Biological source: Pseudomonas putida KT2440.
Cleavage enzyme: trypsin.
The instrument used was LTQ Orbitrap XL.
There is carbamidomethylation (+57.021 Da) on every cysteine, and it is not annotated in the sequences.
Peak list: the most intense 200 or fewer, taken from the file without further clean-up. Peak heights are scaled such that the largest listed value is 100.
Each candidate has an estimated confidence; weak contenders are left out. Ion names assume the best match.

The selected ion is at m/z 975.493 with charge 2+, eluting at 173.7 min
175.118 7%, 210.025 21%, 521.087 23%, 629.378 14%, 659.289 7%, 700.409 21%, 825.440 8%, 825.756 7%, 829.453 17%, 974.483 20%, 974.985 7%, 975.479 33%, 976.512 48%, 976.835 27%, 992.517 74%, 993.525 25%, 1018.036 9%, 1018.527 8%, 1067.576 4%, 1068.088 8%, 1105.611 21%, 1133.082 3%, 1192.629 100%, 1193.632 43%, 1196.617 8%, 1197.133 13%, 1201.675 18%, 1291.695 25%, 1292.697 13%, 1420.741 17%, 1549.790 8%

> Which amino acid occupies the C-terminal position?
Residue: arginine (R).

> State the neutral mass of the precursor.
(m/z − 1.00728) × 2 = 1948.971 Da.

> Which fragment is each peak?
175.118 y_1 +R, 629.378 y_6, 700.409 y_7 +A, 829.453 y_8 +E, 992.517 y_9 +Y, 1105.611 y_10 +I, 1192.629 y_11 +S, 1291.695 y_12 +V, 1420.741 y_13 +E, 1549.790 y_14 +E, 659.289 b_6, 993.525 y_9 13C, 1193.632 y_11 13C, 1292.697 y_12 13C

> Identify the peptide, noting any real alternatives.
LDTAEEVSIYEAGGVLQR
Reliability: firm

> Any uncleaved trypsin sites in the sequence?
The peptide contains none.

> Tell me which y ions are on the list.
y1, y6, y7, y8, y9, y10, y11, y12, y13 and y14.

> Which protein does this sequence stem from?
aconitate hydratase (acnA-II, Q88KF4), residues 835 to 852.

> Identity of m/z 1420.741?
That peak, m/z 1420.741, is y_13: the last 13 residues (EVSIYEAGGVLQR), charge 1+.